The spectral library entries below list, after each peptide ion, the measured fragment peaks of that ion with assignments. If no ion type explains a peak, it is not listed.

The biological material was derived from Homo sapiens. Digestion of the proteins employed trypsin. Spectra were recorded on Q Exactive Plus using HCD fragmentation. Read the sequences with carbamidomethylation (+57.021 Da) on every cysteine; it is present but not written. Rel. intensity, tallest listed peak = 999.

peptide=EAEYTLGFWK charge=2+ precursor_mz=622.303
102.055 | 251 (a1);
120.081 | 999 (imm(F));
129.102 | 449 (y1-H2O);
130.086 | 168 (y1-NH3);
136.076 | 735 (imm(Y));
147.113 | 280 (y1);
159.092 | 156 (imm(W));
173.092 | 196 (a2);
183.076 | 134 (b2-H2O);
201.087 | 93 (b2);
333.191 | 168 (y2);
537.279 | 194 (y4);
650.362 | 145 (y5);
751.413 | 106 (y6)
How sure: 0.99

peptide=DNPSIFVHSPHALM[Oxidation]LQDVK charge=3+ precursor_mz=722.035
101.071 | 89 (imm(Q));
110.072 | 430 (imm(H));
120.081 | 999 (imm(F));
129.102 | 608 (y1-H2O);
130.086 | 381 (y1-NH3);
147.113 | 781 (y1);
157.097 | 172 (PS-CO internal);
157.133 | 136 (AL-CO internal);
167.081 | 132 (PS-H2O internal);
173.129 | 210 (SI-CO internal);
185.092 | 262 (PS internal);
185.129 | 123 (AL internal);
201.123 | 328 (SI internal);
202.082 | 221 (a2);
212.066 | 145 (b2-H2O);
213.050 | 170 (b2-NH3);
225.099 | 163 (HS internal);
230.077 | 429 (b2);
246.181 | 507 (y2);
310.103 | 92 (b3-NH3);
361.209 | 99 (y3);
384.201 | 124 (FVH internal);
396.151 | 208 (b4-H2O);
397.137 | 103 (b4-NH3);
445.246 | 113 (PSIF internal);
471.235 | 87 (FVHS internal);
535.789 | 98 (y9 2+);
584.318 | 157 (y10 2+);
645.676 | 116 (y17 3+);
664.365 | 88 (y12-CH4SO 2+);
696.357 | 173 (y12 2+);
819.435 | 606 (y14 2+);
875.971 | 90 (y15 2+);
933.517 | 93 (y8);
1103.623 | 210 (y10-CH4SO);
1167.618 | 195 (y10);
1254.645 | 92 (y11)
How sure: 0.99

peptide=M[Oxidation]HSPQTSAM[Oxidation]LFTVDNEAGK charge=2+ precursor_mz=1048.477
110.071 | 52 (imm(H));
129.102 | 102 (y1-H2O);
147.113 | 85 (y1);
204.134 | 181 (y2);
221.103 | 498 (b2-CH4SO);
225.098 | 81 (HS internal);
226.118 | 130 (PQ internal);
275.172 | 246 (y3);
285.102 | 999 (b2);
308.135 | 315 (b3-CH4SO);
354.122 | 95 (b3-H2O);
372.133 | 633 (b3);
386.201 | 39 (y4-H2O);
404.211 | 58 (y4);
501.226 | 41 (y5-NH3);
518.260 | 228 (y5);
597.241 | 53 (b5);
616.249 | 36 (y6-NH3);
633.286 | 228 (y6);
732.345 | 102 (y7);
833.402 | 232 (y8);
966.912 | 43 (b18-NH3 2+);
980.455 | 109 (y9);
1176.584 | 51 (y11-CH4SO);
1398.650 | 49 (y13);
1499.706 | 66 (y14);
1724.806 | 166 (y16);
1811.843 | 72 (y17)
How sure: 0.99

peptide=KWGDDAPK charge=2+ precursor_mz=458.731
101.108 | 47 (a1);
129.102 | 999 (y1-H2O);
130.087 | 146 (y1-NH3);
147.113 | 220 (y1);
226.155 | 86 (y2-H2O);
244.166 | 373 (y2);
315.203 | 109 (y3);
430.232 | 39 (y4);
602.256 | 84 (b5);
673.291 | 80 (b6);
788.358 | 84 (y7)
How sure: 0.99

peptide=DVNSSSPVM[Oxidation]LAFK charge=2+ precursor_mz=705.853
120.081 | 264 (imm(F));
129.103 | 374 (y1-H2O);
130.086 | 192 (y1-NH3);
147.113 | 245 (y1);
187.108 | 999 (a2);
215.103 | 373 (b2);
294.182 | 203 (y2);
329.145 | 223 (b3);
344.163 | 78 (PVM[Oxidation] internal);
365.220 | 147 (y3);
398.167 | 70 (b4-H2O);
416.177 | 81 (b4);
478.306 | 113 (y4);
528.287 | 102 (PVM[Oxidation]LA internal);
561.337 | 75 (y5-CH4SO);
625.340 | 103 (y5);
757.461 | 298 (y7-CH4SO);
821.460 | 375 (y7);
844.496 | 195 (y8-CH4SO);
908.492 | 219 (y8);
931.527 | 130 (y9-CH4SO);
995.522 | 189 (y9);
1018.561 | 105 (y10-CH4SO);
1082.555 | 90 (y10)
How sure: 0.99

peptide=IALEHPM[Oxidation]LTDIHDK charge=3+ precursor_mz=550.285
102.055 | 48 (imm(E));
110.072 | 999 (imm(H));
129.102 | 403 (y1-H2O);
130.086 | 134 (y1-NH3);
147.113 | 186 (y1);
157.134 | 242 (a2);
185.128 | 142 (b2);
262.138 | 108 (y2);
366.177 | 41 (DIH internal);
380.194 | 93 (LEH internal);
399.200 | 98 (y3);
451.231 | 106 (ALEH internal);
512.285 | 115 (y4);
543.269 | 50 (y9 2+);
574.252 | 46 (PM[Oxidation]LTD internal);
611.795 | 42 (y10 2+);
732.857 | 40 (y12 2+);
768.381 | 101 (y13 2+);
1021.532 | 161 (y9-CH4SO);
1085.531 | 107 (y9);
1137.555 | 55 (b10)
How sure: 0.99